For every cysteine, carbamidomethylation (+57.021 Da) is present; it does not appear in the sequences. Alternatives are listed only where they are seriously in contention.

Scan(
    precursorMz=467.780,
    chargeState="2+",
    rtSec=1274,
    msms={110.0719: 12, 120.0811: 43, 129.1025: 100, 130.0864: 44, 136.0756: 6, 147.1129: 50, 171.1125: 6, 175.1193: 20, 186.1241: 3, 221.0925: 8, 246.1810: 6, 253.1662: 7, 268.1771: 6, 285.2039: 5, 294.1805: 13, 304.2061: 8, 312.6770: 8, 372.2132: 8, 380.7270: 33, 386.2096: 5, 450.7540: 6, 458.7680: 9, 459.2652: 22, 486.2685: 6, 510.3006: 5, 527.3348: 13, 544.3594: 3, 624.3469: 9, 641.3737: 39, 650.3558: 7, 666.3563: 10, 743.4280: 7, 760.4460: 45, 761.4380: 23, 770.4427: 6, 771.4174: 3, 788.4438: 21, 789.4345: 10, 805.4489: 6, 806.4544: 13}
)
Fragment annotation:
y_1-H2O	129.1025
y_1	147.1129
a_6	760.4460
y_1-NH3	130.0864
F immonium	120.0811
b_5	641.3737
precursor-NH3 2+	459.2652
b_6	788.4438
b_4	527.3348
y_6	806.4544
y_2	294.1805
y_6-NH3	789.4345
b_5-NH3	624.3469
precursor-H2O 2+	458.7680
b_5-NH3 2+	312.6770
y_5	650.3558
b_2-NH3	268.1771
b_6-NH3 2+	386.2096
b_4-NH3	510.3006
b_2	285.2039
b_6-NH3	771.4174
Ranking:
  KRIENFK 90%
Molecular formula: C42H71N13O11
Theoretical neutral mass: 933.5396 Da
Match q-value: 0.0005
Protein match: Dehydrogenase/reductase SDR family member 7 (DHRS7, Q9Y394)
Location: 315-321
Protein's organism: Homo sapiens
Residues the ladder does not order: I3-E4

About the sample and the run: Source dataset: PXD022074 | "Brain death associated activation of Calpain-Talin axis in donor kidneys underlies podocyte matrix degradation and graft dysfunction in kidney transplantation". Source species: Homo sapiens. Experimental condition: run type: fraction series; material: kidney cortex biopsy, pooled; fraction: gel slice 16. Protease used: trypsin. Instrument: Q Exactive HF.